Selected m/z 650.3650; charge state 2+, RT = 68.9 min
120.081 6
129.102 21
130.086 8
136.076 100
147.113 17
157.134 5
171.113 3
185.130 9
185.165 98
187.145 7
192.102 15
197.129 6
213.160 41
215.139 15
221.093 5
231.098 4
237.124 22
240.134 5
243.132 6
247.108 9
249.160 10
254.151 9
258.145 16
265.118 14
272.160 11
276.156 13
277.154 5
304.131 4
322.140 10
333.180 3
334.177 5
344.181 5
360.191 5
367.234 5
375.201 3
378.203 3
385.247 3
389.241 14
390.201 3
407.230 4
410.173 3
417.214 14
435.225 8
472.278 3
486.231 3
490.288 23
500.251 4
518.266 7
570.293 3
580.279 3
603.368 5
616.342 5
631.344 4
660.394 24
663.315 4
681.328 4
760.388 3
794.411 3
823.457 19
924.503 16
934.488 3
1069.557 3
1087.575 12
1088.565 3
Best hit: VLYTYGLTLEK, probability 99%
PTMs: none; Formula: C62H98N12O18; Bonds covered: 9 of 10; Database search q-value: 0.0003; Stretches of unproven order: V1-L2
Assignments:
129.102 y1-H2O
130.086 y1-NH3
136.076 Y immonium
147.113 y1
171.113 GL internal
185.165 a2
187.145 LT-CO internal
197.129 LT-H2O internal
213.160 b2
215.139 LT internal
221.093 YG internal
237.124 YT-CO internal
243.132 LE internal
247.108 YT-H2O internal
249.160 LY-CO internal
254.151 GLT-H2O internal
258.145 y2-H2O
265.118 YT internal
272.160 GLT internal
276.156 y2
277.154 LY internal
304.131 TYG-H2O internal
322.140 TYG internal
334.177 YGL internal
344.181 TLE internal
360.191 LYT-H2O internal
378.203 LYT internal
385.247 GLTL internal
389.241 y3
435.225 TYGL internal
472.278 y4-H2O
490.288 y4
603.368 y5
660.394 y6
823.457 y7
924.503 y8
1069.557 y9-H2O
1087.575 y9

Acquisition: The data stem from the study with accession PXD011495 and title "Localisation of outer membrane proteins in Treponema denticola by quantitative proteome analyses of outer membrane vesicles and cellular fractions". The sample was prepared from Treponema denticola ATCC 35405. Protease for the digest: trypsin. Spectra were acquired by HCD fragmentation; the instrument was Q Exactive.